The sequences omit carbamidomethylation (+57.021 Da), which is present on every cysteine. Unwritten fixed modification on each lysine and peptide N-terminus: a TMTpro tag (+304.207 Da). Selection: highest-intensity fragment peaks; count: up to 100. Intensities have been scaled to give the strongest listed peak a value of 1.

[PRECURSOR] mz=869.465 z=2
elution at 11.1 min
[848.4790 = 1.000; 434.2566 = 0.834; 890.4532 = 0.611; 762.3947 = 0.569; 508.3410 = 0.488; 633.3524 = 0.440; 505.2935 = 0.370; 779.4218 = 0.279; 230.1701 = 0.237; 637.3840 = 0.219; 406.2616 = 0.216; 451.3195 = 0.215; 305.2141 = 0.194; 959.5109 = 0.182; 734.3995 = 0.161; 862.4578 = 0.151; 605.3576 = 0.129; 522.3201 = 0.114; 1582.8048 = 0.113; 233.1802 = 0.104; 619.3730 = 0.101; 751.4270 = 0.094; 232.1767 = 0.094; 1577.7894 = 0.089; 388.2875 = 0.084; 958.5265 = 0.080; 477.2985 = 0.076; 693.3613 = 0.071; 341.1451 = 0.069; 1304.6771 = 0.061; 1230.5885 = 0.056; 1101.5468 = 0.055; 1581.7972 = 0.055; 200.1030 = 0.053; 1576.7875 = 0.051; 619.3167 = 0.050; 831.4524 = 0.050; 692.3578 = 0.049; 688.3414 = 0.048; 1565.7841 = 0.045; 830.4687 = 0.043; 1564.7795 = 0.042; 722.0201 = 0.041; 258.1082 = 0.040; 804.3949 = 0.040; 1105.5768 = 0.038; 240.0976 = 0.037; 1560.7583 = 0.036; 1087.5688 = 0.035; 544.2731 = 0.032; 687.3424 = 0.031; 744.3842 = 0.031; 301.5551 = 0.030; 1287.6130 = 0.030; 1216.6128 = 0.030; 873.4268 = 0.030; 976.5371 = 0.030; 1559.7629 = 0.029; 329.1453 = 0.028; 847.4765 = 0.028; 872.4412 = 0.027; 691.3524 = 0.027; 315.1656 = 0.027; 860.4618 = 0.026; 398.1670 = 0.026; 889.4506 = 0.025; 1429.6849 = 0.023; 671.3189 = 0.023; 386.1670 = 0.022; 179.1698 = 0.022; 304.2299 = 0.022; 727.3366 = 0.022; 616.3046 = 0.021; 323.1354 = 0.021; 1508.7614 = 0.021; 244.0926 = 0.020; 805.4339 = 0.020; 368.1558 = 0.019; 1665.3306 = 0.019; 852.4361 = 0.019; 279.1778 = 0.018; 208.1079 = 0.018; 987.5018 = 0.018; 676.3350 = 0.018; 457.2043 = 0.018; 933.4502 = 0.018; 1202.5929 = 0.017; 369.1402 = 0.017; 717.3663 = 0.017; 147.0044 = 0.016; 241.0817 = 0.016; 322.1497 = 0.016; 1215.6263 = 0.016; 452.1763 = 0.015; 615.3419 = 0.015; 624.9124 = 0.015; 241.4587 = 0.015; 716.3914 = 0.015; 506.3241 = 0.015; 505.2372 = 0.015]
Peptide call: EAQEQPNEGK
P(correct): 99%
PTMs: only the fixed ones
Chemical formula: C61[13C]14H122N16[15N]4O26
Intensity explained: 75%
Bond coverage: 9 of 9
Measured neutral mass: 1736.915 Da
Order not fixed by the main ion series: none
Ions assigned: 200.10 (AQ internal), 240.10 (QE-H2O internal), 244.09 (NE internal), 258.11 (QE internal), 305.21 (tag ion), 323.14 (PNE-H2O internal), 329.15 (AQE internal), 341.15 (PNE internal), 368.16 (QEQ-H2O internal), 386.17 (QEQ internal), 398.17 (PNEG internal), 406.26 (a1), 434.26 (b1), 451.32 (y1), 457.20 (AQEQ internal), 477.30 (a2), 505.29 (b2), 508.34 (y2), 605.36 (a3), 615.34 (b3-H2O), 619.37 (y3-H2O), 633.35 (b3), 637.38 (y3), 734.40 (y4-NH3), 744.38 (b4-H2O), 751.43 (y4), 762.39 (b4), 830.47 (y5-H2O), 831.45 (y5-NH3), 848.48 (y5), 860.46 (precursor-H2O++), 862.46 (a5), 872.44 (b5-H2O), 873.43 (b5-NH3), 890.45 (b5), 958.53 (y6-H2O), 959.51 (y6-NH3), 976.54 (y6), 987.50 (b6), 1087.57 (y7-H2O), 1101.55 (b7), 1105.58 (y7), 1202.59 (a8), 1215.63 (y8-H2O), 1216.61 (y8-NH3), 1230.59 (b8), 1287.61 (b9), 1304.68 (y9)

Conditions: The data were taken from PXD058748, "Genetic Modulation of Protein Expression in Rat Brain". Source species: Rattus norvegicus. Sample details: material: whole brain. The peptides result from digestion with trypsin. MS instrument: Orbitrap Fusion | fragmentation: HCD.